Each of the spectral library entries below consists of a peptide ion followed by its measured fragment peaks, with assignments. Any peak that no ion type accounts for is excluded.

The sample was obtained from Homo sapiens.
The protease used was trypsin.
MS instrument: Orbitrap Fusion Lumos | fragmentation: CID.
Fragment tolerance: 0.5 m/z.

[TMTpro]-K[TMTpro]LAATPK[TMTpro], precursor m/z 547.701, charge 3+
  369.26[212] [b1 2+]
  425.77[281] [b2 2+]
  451.26[256] [y1]
  461.27[681] [b3 2+]
  496.86[999] [b4 2+]
  538.45[272] [b5-H2O 2+]
  541.64[527] [p-H2O 3+]
  649.29[227] [y3]
  650.26[50] [y3 isotope]
  720.26[189] [y4]
  791.30[181] [y5]
Probability correct: 99%

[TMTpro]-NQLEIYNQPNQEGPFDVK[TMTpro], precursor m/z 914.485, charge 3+
  451.32[350] [y1]
  548.43[98] [y7 2+]
  550.38[280] [y2]
  612.48[125] [y8 2+]
  665.40[276] [y3]
  717.82[999] [y10 2+]
  789.43[292] [b4]
  879.64[590] [b12-H2O 2+]
  888.45[707] [b12 2+]
  902.53[399] [b5]
  903.36[112] [b5 isotope]
  966.36[503] [y6]
  1095.54[95] [y7]
  1096.44[213] [b16 2+]
  1146.05[260] [b17 2+]
  1290.61[157] [b8-NH3]
  1307.59[800] [b8]
  1308.60[519] [b8 isotope]
  1337.80[99] [y9]
  1417.69[178] [y10-NH3]
  1434.84[421] [y10]
Probability correct: 99%

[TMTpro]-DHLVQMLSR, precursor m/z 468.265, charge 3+
  262.13[80] [y2]
  279.08[448] [b2 2+]
  317.62[61] [y5 2+]
  335.67[953] [b3 2+]
  367.45[124] [y6 2+]
  385.26[672] [b4 2+]
  420.14[88] [b1]
  449.38[524] [b5 2+]
  462.30[999] [p-H2O 3+]
  506.23[539] [y4]
  507.21[169] [y4 isotope]
  514.71[160] [b6 2+]
  557.17[594] [b2]
  558.11[84] [b2 isotope]
  634.20[938] [y5]
  635.34[182] [y5 isotope]
  733.16[494] [y6]
  734.09[215] [y6 isotope]
  769.33[40] [b4]
  846.41[38] [y7]
Probability correct: 98%

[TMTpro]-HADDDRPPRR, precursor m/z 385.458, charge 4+
  221.71[689] [b1 2+]
  372.25[999] [b4 2+]
  442.09[512] [b1]
  507.89[518] [b6 2+]
Probability correct: 95%